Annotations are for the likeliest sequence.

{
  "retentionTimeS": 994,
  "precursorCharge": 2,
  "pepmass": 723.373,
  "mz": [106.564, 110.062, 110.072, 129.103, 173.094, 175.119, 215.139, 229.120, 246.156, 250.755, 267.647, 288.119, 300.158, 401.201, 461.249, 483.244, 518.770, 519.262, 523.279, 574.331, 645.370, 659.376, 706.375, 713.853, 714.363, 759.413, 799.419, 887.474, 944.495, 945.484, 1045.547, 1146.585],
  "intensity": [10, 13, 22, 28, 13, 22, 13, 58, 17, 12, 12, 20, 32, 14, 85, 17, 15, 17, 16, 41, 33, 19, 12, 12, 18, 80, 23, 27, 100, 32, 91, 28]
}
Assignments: AT internal = 173.094, y1 = 175.119, b2 = 229.120, y2 = 246.156, DAT internal = 288.119, b3 = 300.158, b4 = 401.201, y4 = 461.249, y10++ = 523.279, y5 = 574.331, y6 = 645.370, precursor-H2O++ = 714.363, y7 = 759.413, y8 = 887.474, y9 = 944.495, y10 = 1045.547, y11 = 1146.585
Best candidate: LDATTGQNAISQAR (confident)
Mods: none
Monoisotopic mass: 1444.7270 Da
Cleavages seen: 11 of 13
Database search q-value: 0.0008
Observed mass: 1444.731 Da
Termini: one end was not made by the enzyme

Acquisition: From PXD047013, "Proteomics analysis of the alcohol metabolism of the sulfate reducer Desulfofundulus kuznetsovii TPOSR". The material is from Desulfofundulus sp. TPOSR. Sample conditions: strain: TPOSR (DSM 110707); genome: GCF_011393055.1; material: cells; treatment: lactate (20 mM) as electron donor; time: mid-exponential phase. Digestion protease: trypsin. Setup: Orbitrap Exploris 480, HCD.